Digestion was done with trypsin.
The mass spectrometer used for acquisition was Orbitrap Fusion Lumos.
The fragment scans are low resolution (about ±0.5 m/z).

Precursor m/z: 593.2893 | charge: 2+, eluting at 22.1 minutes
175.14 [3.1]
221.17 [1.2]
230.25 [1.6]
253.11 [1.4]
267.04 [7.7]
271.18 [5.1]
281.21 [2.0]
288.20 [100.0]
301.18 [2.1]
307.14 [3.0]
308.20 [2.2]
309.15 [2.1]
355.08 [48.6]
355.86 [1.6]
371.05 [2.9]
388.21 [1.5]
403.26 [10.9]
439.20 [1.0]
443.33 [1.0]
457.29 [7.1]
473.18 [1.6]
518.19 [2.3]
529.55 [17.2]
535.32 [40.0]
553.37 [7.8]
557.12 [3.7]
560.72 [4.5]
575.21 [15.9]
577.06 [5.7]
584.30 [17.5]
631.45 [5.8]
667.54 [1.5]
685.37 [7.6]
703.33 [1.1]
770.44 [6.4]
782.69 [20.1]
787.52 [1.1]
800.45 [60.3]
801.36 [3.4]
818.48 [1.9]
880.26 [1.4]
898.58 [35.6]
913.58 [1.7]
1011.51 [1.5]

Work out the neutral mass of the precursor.
1184.564 Da, from (m/z − 1.00728) × 2.

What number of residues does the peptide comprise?
Its length is 8 residues.

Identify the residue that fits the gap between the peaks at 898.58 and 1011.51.
The peaks are 112.93 apart, matching leucine or isoleucine (L/I) with residue mass 113.08.

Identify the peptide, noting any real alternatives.
[TMT6plex]-ASS[Phospho]LDDLR (very likely, 95%)

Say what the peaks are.
* 175.14 = y1
* 288.20 = y2
* 403.26 = y3
* 518.19 = y4
* 631.45 = y5
* 301.18 = b1
* 898.58 = b6
* 1011.51 = b7
* 271.18 = y2-NH3
* 307.14 = y5-H2O++
* 787.52 = y7-H3PO4
* 457.29 = b3-H3PO4
* 685.37 = b5-H3PO4
* 800.45 = b6-H3PO4
* 913.58 = b7-H3PO4
* 584.30 = prec-H2O++
* 801.36 = b6-H3PO4 isotope

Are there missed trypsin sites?
None.

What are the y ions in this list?
y1, y2, y3, y4 and y5.